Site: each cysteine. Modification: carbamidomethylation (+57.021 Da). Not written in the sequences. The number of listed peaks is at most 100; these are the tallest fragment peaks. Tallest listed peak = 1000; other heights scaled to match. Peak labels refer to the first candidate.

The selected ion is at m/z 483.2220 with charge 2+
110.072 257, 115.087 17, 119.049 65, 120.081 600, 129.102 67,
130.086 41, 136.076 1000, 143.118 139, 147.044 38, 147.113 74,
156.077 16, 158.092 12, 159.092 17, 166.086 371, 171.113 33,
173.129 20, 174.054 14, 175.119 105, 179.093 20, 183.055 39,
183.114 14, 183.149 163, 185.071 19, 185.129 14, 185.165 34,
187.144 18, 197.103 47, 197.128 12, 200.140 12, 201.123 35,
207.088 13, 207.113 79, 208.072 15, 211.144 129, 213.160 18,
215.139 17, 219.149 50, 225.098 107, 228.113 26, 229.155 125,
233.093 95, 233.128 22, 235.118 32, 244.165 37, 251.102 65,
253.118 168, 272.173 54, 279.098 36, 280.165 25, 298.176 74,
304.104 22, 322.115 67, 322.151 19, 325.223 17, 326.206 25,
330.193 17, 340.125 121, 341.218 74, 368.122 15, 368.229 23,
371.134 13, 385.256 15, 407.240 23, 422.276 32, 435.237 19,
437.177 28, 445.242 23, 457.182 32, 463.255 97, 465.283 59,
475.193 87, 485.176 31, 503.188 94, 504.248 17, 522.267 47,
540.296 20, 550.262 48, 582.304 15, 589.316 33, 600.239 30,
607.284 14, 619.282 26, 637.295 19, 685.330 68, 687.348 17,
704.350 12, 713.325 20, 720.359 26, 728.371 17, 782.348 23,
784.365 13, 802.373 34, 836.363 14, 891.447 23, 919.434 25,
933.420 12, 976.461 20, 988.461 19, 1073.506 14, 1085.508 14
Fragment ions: 166.086 = y1, 253.118 = y2, 463.255 = y4, 687.348 = y6, 802.373 = y7, 279.098 = b2, 503.188 = b4, 600.239 = b5, 713.325 = b6, 445.242 = y4-18, 582.304 = y5-18, 784.365 = y7-18, 485.176 = b4-18, 782.348 = b7-18, 251.102 = a2, 475.193 = a4, 685.330 = a6, 173.129 = internal-LS-28, 183.114 = internal-LS-18, 183.149 = internal-PL-28, 197.103 = internal-SH-28, 201.123 = internal-LS, 207.088 = internal-SH-18, 211.144 = internal-PL, 225.098 = internal-SH, 235.118 = internal-HP, 280.165 = internal-PLS-18, 298.176 = internal-PLS, 322.115 = internal-DSH-18, 322.151 = internal-SHP, 340.125 = internal-DSH, 435.237 = internal-SHPL, 437.177 = internal-DSHP, 110.072 = imm H, 120.081 = imm F, 136.076 = imm Y
Candidate peptides:
1) YDSHPLSF - 98%
Modified residues: none; Monoisotopic mass: 964.4290 Da; Precursor mass error: +0.4 ppm; Intensity explained: 65%; Bond coverage: 6 of 7; Precursor neutral mass: 964.429 Da; Specificity: one end was not made by the enzyme; Order not shown by the fragments: S3-H4

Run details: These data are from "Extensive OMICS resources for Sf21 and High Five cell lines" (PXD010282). Species in the dataset: Spodoptera frugiperda and Trichoplusia ni. Recorded for this sample: strain: Sf21; material: cells; extract: tryptic peptides, high pH reversed-phase prefractionated; method: MaxQuant Andromeda peak list, HCD FTMS. Enzymatic digestion was performed using trypsin. The software merged each recognised isotope cluster into one peak at charge 1.